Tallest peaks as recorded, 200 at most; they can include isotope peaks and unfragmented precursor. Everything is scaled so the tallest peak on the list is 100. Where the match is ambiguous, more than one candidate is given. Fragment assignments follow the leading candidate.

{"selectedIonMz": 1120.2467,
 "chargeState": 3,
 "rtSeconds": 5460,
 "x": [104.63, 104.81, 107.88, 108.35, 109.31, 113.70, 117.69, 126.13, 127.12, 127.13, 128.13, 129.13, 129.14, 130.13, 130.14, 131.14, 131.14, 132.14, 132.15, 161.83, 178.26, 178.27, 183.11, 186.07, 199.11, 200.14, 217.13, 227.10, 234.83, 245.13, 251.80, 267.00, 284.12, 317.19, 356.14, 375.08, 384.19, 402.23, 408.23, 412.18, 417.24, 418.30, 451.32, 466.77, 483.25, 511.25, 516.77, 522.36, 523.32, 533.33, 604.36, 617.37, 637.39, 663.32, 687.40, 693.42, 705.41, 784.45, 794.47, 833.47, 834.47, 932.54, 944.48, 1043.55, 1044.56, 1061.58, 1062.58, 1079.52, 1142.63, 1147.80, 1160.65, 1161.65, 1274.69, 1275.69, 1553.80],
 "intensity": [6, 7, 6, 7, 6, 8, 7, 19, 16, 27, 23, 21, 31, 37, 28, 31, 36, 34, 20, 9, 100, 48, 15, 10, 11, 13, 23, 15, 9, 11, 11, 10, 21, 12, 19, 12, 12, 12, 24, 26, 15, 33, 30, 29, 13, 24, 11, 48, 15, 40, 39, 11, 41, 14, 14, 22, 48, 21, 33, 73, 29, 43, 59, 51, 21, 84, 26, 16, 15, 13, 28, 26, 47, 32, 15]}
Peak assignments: [(451.32, "y(1) +K(tmtpro)"), (522.36, "y(2) +A"), (637.39, "y(3) +D"), (784.45, "y(4) +F"), (944.48, "y(5) +C(cam)"), (1043.55, "y(6) +V"), (1553.80, "y(11)"), (418.30, "b(1) +(tmtpro)-I"), (533.33, "b(2) +D"), (604.36, "b(3) +A"), (705.41, "b(4) +T"), (833.47, "b(5) +Q"), (932.54, "b(6) +V"), (1061.58, "b(7) +E"), (1160.65, "b(8) +V"), (1274.69, "b(9) +N"), (687.40, "b(4)-H2O"), (199.11, "int. TP"), (217.13, "int. PF-CO"), (227.10, "int. PE"), (245.13, "int. PF"), (284.12, "int. PEG"), (412.18, "int. PEGQ"), (511.25, "int. PEGQV"), (126.13, "tag reporter"), (127.12, "tag reporter"), (127.13, "tag reporter"), (128.13, "tag reporter"), (129.13, "tag reporter"), (129.14, "tag reporter"), (130.13, "tag reporter"), (130.14, "tag reporter"), (131.14, "tag reporter"), (131.14, "tag reporter"), (132.14, "tag reporter"), (132.15, "tag reporter"), (834.47, "b(5) 13C"), (1044.56, "y(6) 13C"), (1062.58, "b(7) 13C"), (1161.65, "b(8) 13C"), (1275.69, "b(9) 13C")]
Matches:
#1 (tmtpro)-IDATQVEVNPFGETPEGQVVC(cam)FDAK(tmtpro)	confident, 99%
Mods: a TMTpro tag on the N-terminus, carbamidomethylation on C21 and a TMTpro tag on K25
Precursor mass error: +4.0 ppm
Intensity explained: 69%
Precursor neutral mass: 3357.718 Da
Order not fixed by the main ion series: P10-T14, P15-V19

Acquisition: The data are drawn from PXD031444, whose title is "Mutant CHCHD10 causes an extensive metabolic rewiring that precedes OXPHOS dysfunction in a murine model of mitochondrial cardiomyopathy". Species of origin: Mus musculus. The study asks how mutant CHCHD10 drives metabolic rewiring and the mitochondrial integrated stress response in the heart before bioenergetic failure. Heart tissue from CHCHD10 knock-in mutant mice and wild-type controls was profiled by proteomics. The sample: material: heart. Protease for the digest: trypsin. Spectra from Orbitrap Fusion Lumos, fragmentation method HCD.